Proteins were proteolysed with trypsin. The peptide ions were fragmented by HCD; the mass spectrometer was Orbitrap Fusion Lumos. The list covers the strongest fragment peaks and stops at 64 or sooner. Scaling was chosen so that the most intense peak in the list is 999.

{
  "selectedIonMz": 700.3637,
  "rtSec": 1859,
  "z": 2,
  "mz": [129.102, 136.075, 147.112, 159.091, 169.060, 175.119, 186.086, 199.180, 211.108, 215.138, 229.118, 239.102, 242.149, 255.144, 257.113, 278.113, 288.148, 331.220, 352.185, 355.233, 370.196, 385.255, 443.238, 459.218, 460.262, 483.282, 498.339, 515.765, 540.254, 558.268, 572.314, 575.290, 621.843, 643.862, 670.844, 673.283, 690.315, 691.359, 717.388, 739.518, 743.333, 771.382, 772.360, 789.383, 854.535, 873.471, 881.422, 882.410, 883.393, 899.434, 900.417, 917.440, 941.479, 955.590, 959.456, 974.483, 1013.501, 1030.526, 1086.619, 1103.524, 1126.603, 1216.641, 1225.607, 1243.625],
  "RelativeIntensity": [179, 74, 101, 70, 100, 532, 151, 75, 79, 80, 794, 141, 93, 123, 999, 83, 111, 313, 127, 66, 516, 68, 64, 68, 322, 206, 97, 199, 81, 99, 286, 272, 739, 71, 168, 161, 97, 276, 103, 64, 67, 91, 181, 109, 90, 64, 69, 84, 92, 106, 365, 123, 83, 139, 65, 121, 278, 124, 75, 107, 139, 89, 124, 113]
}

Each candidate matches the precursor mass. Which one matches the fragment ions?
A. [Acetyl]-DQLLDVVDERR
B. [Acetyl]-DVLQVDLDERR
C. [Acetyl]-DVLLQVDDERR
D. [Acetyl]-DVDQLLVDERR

Answer: C, [Acetyl]-DVLLQVDDERR.

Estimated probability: 0.85
Peak identities:
175.119,y1
229.118,a2
239.102,b2-H2O
242.149,LQ internal
257.113,b2
331.220,y2
352.185,b3-H2O
355.233,LLQ internal
370.196,b3
443.238,y3-NH3
460.262,y3
483.282,b4
515.765,y8++
558.268,y4-NH3
572.314,y9++
575.290,y4
621.843,y10++
673.283,y5-NH3
690.315,y5
691.359,prec-H2O++
771.382,y6-H2O
772.360,y6-NH3
789.383,y6
899.434,y7-H2O
900.417,y7-NH3
917.440,y7
1013.501,y8-NH3
1030.526,y8
1225.607,b10